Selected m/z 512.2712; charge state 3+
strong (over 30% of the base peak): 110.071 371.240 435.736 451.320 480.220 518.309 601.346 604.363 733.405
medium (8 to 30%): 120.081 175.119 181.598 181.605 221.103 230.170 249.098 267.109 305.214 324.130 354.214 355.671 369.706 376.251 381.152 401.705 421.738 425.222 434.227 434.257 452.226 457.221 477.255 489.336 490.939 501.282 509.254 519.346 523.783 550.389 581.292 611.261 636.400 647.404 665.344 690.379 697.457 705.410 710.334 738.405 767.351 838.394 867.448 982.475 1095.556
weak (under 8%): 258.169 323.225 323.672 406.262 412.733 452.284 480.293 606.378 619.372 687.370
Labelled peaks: 175.119 y1 +R, 371.240 y3 +PV, 518.309 y4 +F, 665.344 y5 +M(ox), 401.705 y6^2+ +H, 376.251 b1 +(tmtpro)-A, 489.336 b2 +L, 604.363 b3 +D, 733.405 b4 +E, 435.736 b5^2+ +H, 509.254 b6^2+ +M(ox), 354.214 y3-17, 501.282 y4-17, 601.346 y5-64, 738.405 y6-64, 369.706 y6-64^2+, 867.448 y7-64, 457.221 y7-18^2+, 982.475 y8-64, 1095.556 y9-64, 705.410 a4, 490.939 precursor-64^3+, 249.098 internal-EH-18, 267.109 internal-EH, 110.071 imm(H), 120.081 imm(F), 305.214 intact tag
Likeliest peptide: (tmtpro)-ALDEHM(ox)FPVR
Confidence: very high
Close rivals: none
Chemical formula: C62[13C]7H108N16[15N]2O19S | Calculated mass: 1533.7934 Da | Error: -1.1 ppm | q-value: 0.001 | From protein: Dedicator of cytokinesis protein 7 (Dock7, Q8R1A4) | Location: 746-755 | Protein's organism: Mus musculus | Neutral mass: 1533.792 Da | Termini: one end was not made by the enzyme

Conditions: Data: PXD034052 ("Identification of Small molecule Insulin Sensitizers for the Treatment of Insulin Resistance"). Source species: Mus musculus. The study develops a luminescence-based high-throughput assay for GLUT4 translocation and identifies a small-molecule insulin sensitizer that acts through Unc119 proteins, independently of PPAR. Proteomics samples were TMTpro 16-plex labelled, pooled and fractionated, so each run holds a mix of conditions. The digestion used trypsin. The fragmentation method was HCD, and the measurements were made on Orbitrap Eclipse.